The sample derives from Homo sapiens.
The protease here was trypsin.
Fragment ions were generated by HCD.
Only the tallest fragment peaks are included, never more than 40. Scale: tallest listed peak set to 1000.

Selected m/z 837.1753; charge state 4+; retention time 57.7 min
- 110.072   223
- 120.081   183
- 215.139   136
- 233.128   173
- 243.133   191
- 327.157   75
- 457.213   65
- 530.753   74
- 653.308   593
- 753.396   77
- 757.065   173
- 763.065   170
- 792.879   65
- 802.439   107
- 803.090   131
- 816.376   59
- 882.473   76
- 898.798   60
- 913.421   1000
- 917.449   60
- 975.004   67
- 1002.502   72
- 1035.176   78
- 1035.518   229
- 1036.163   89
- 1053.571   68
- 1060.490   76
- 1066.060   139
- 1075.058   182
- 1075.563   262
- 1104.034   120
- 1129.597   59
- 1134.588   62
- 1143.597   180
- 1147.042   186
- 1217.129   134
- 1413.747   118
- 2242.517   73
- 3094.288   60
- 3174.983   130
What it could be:
#1 LEVIERDVVSGSEVLHWVTHFPYPMYSR 90%
Calculated mass: 3344.6652 Da | Precursor error: +2.1 ppm | Share of listed intensity explained: 72% | Bond coverage: 10 of 27 | Protein match: StAR-related lipid transfer protein 7, mitochondrial (STARD7, Q9NQZ5) | Protein positions: 199-226 | Measured neutral mass: 3344.672 Da
Fragment ions:
110.072	imm. H
120.081	imm. F
215.139	a2
243.133	b2
327.157	y5^2+
457.213	y7^2+
530.753	y8^2+
653.308	y5
816.376	y6
913.421	y7
917.449	y14^2+
975.004	b17^2+
1035.176	y26^3+
1035.518	y26^3+ 13C
1060.490	y8
1066.060	b19-18^2+
1075.058	b19^2+
1075.563	b19^2+ 13C
1134.588	b20-18^2+
1143.597	b20^2+
1147.042	y19^2+
1217.129	b21^2+
1413.747	b13